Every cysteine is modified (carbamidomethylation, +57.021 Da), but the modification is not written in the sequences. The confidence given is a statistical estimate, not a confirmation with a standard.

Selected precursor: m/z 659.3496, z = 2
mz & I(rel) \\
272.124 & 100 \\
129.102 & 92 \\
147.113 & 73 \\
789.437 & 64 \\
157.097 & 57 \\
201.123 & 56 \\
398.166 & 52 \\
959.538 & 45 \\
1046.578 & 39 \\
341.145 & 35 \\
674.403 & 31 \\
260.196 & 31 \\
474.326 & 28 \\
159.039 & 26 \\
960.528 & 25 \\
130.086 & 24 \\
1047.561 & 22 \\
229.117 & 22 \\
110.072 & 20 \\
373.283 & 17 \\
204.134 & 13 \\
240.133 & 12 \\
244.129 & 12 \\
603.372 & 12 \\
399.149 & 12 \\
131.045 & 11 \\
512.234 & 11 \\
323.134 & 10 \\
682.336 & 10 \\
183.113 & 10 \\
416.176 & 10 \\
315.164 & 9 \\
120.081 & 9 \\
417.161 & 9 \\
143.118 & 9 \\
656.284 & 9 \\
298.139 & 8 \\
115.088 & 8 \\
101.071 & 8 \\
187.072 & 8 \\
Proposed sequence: [Carbamyl]-DLSGLDAETLLK
Probability: 99%
Alternative assignments: none close
Molecular formula: C56H96N14O22 | Theoretical neutral mass: 1316.6824 Da | Bond coverage: 11 of 11 | Source protein: Tyrosine-protein phosphatase non-receptor type 6 (PTPN6, P29350) | Location: 8-19 | Organism: Homo sapiens | Order not shown by the fragments: none
Peak annotations:
b2 272.12
y1-H2O 129.10
y1 147.11
y7 789.44
int. LS 201.12
b4-H2O 398.17
y9 959.54
y10 1046.58
b3-H2O 341.15
y6 674.40
y2 260.20
y4 474.33
b1 159.04
y1-NH3 130.09
int. LD 229.12
y3 373.28
a2 244.13
y5 603.37
a1 131.05
int. LS-H2O 183.11
b4 416.18
int. DAET 417.16
int. DA 187.07

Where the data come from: Species of origin: Homo sapiens. Experimental condition: material: lung tissue; clinical group: lung squamous cell carcinoma tumor; method: label-free LC-MS/MS, Q Exactive, basic reversed-phase fractionation; fraction: bRPLC fraction 02. Proteins were digested with trypsin. The fragmentation method was HCD.